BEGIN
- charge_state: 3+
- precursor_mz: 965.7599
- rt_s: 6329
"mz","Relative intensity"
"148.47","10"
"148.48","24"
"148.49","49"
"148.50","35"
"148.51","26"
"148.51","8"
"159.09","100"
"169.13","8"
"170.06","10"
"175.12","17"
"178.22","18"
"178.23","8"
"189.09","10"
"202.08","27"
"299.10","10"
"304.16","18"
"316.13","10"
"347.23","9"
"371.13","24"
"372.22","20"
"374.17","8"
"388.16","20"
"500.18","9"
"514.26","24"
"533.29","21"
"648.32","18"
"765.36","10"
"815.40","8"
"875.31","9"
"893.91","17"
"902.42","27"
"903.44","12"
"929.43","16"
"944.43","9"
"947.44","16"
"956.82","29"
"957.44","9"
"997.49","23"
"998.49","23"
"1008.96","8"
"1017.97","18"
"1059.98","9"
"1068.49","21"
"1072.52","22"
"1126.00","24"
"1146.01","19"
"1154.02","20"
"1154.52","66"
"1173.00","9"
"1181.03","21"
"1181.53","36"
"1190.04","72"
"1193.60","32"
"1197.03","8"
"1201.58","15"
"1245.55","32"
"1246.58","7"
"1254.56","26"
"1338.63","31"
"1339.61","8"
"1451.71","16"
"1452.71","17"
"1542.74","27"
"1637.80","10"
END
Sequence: SNWEAGN[Deamidated]TFTC[Methylthio]SVLHEGLHNHHTEK, probability 98%
Mods: deamidation on N7 and methylthio (MMTS) blocking on C11 | Elemental formula: C123H179N37O41S2 | Calculated monoisotopic mass: 2894.2501 Da | Error: +2.7 ppm | Share of listed intensity explained: 59% | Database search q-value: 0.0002 | Observed mass: 2894.258 Da | Residues the ladder does not order: S1-N2, S12-V13, G17-L18, N20-H21, H22-K25
Matched peaks:
159.09,Imm-W
1190.04,y21^2
1154.52,y20^2
1181.53,y21-NH3^2
1245.55,y22-H2O^2
1338.63,y11
902.42,y7
202.08,b2
1254.56,y22^2
514.26,y4
371.13,b3-NH3
1126.00,y19^2
998.49,y8-NH3
997.49,y8-H2O
1072.52,y9
1068.49,y18^2
1181.03,y21-H2O^2
388.16,b3
1146.01,y20-NH3^2
1017.97,y17^2
893.91,y15^2
1452.71,y12 isotope
1451.71,y12
1201.58,y10
316.13,int(WE)
765.36,y6
1637.80,y14
1059.98,y18-NH3^2
944.43,y16^2
500.18,b4-NH3
1008.96,y17-H2O^2

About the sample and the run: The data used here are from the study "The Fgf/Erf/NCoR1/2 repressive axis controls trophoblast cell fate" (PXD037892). Organism: Mus musculus. Protease used: trypsin. Fragmentation was carried out by HCD.